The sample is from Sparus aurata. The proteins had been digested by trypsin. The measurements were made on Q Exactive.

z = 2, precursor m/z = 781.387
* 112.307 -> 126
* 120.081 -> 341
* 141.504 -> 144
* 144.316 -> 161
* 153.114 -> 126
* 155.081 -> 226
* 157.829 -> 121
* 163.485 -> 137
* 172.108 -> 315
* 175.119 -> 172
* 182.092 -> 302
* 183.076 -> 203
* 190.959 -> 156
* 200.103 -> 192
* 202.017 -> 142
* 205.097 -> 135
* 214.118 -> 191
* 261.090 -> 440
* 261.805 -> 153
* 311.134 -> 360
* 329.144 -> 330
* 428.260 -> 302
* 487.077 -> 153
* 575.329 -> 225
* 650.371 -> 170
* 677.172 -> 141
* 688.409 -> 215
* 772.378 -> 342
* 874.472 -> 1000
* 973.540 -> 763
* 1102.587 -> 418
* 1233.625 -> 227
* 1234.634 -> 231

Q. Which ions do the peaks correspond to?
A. 120.081 (imm(F)); 155.081 (int GP); 172.108 (a2); 175.119 (y1); 182.092 (b2-18); 183.076 (b2-17); 200.103 (b2); 205.097 (int FG); 261.090 (int EM); 311.134 (b3-18); 329.144 (b3); 428.260 (y4); 575.329 (y5); 688.409 (y6); 772.378 (precursor-18^2+); 874.472 (y8); 973.540 (y9); 1102.587 (y10); 1233.625 (y11); 1234.634 (y11 isotope)

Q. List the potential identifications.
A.
#1 QAEMEVGELFGPVR (0.99)

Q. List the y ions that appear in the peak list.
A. y1, y4, y5, y6, y8, y9, y10 and y11.

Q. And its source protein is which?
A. EMAP like 2 (EML2, A0A671WED7), residues 478 to 491.

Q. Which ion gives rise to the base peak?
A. Assignment for m/z 874.472: y8, i.e. the last 8 residues (GELFGPVR), charge 1+.

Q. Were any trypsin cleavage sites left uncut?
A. Zero missed sites.